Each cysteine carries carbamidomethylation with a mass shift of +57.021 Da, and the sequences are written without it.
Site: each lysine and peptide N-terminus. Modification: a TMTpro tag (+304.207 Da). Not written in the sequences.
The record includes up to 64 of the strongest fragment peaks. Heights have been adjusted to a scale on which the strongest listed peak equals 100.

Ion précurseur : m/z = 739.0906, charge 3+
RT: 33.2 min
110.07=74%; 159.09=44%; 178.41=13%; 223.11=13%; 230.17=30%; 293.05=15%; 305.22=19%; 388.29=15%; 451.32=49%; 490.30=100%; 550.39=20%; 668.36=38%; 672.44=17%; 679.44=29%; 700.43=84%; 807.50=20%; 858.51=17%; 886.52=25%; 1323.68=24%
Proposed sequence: GQPIWVTANHQEVK
Confidence: confident
Molecular formula: C88[13C]14H161N23[15N]4O27
Mass error: +4.2 ppm
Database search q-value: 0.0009
Protein match: Ectonucleotide pyrophosphatase/phosphodiesterase family member 1 (Enpp1, P06802)
Species: Mus musculus
Observed mass: 2214.250 Da
Residues the ladder does not order: G1-Q2, P3-I4, V6-H10
Peak identities:
110.07=74% [imm(H)]; 159.09=44% [imm(W)]; 178.41=13% [?]; 223.11=13% [?]; 230.17=30% [?]; 293.05=15% [?]; 305.22=19% [tag ion]; 388.29=15% [?]; 451.32=49% [y1]; 490.30=100% [b2]; 550.39=20% [y2]; 668.36=38% [?]; 672.44=17% [a4]; 679.44=29% [y3]; 700.43=84% [b4]; 807.50=20% [y4]; 858.51=17% [?]; 886.52=25% [b5]; 1323.68=24% [?]

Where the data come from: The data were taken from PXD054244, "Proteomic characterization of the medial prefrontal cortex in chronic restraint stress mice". The material is from Mus musculus. Sample details: material: medial prefrontal cortex. Protease: trypsin. Spectra from Orbitrap Fusion Lumos.